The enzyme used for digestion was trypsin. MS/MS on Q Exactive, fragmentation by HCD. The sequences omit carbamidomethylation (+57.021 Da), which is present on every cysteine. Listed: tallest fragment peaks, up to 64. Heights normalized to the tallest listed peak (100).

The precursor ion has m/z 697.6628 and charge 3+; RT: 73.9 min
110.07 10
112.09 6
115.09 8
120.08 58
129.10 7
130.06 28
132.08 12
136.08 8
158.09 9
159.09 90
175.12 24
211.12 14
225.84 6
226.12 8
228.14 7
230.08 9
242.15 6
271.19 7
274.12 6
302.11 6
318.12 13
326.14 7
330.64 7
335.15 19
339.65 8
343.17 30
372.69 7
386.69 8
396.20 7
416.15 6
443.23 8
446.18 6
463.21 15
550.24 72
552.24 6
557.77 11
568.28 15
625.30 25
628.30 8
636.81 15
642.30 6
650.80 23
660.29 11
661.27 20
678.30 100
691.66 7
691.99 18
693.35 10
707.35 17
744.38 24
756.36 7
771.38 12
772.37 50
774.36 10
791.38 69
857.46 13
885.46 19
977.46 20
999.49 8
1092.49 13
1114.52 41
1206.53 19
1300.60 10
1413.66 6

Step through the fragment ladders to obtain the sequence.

From precursor m/z 697.6628 and charge 3+, the neutral mass comes to 2089.967 Da.

Reading from the C-terminal end, the y series starts at water plus a proton (19.018):
y1 175.12: +156.10 = R
y2 335.15: +160.03 = C(+57.02)
y3 463.21: +128.06 = Q
y4 550.24: +87.03 = S
y5 678.30: +128.06 = Q
y6 791.38: +113.08 = L/I
y7 977.46: +186.08 = W
y8 1092.49: +115.03 = D
y9 1206.53: +114.04 = N
The last y ion falls 884.44 short of MH+, which corresponds to residues not identified by this step

The b ions, taken from the N-terminus, build up from a proton (1.007):
b2 228.14: +227.13 = a gap that fits A + R, or L/I + N, or Q + V (order open)
b3 343.17: +115.03 = D
b5 568.28: +225.11 = a gap that fits P + Q (order open)
b6 625.30: +57.02 = G
b7 772.37: +147.07 = F
b8 885.46: +113.09 = L/I
b9 999.49: +114.03 = N
b10 1114.52: +115.03 = D
b11 1300.60: +186.08 = W

These singly charged ions give only part of the sequence: [227.13]D[225.11]GFLNDWLQSQCR. L stands for leucine or isoleucine, which have the same mass.

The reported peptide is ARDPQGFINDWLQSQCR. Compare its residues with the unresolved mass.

227.13 = AR (calculated 227.138)
225.11 = PQ (calculated 225.111)
The whole peptide comes to 2089.975 Da, against 2089.967 measured.

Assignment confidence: 0.99
Fragment ions:
- 112.09: R-NH3 immonium
- 120.08: F immonium
- 158.09: y1-NH3
- 159.09: W immonium
- 175.12: y1
- 211.12: b2-NH3
- 226.12: int PQ
- 228.14: b2
- 230.08: int ND
- 242.15: int LQ
- 274.12: int DW-CO
- 302.11: int DW
- 318.12: y2-NH3
- 326.14: b3-NH3
- 330.64: y5-H2O(2+)
- 335.15: y2
- 339.65: y5(2+)
- 343.17: b3
- 386.69: b7(2+)
- 396.20: y6(2+)
- 416.15: int NDW
- 443.23: b8(2+)
- 446.18: y3-NH3
- 463.21: y3
- 550.24: y4
- 557.77: b10(2+)
- 568.28: b5
- 625.30: b6
- 650.80: b11(2+)
- 660.29: y5-H2O
- 661.27: y5-NH3
- 678.30: y5
- 691.66: precursor-H2O(3+)
- 691.99: precursor-NH3(3+)
- 707.35: b12(2+)
- 744.38: a7
- 771.38: b13(2+)
- 772.37: b7
- 791.38: y6
- 857.46: a8
- 885.46: b8
- 977.46: y7
- 999.49: b9
- 1092.49: y8
- 1114.52: b10
- 1206.53: y9
- 1300.60: b11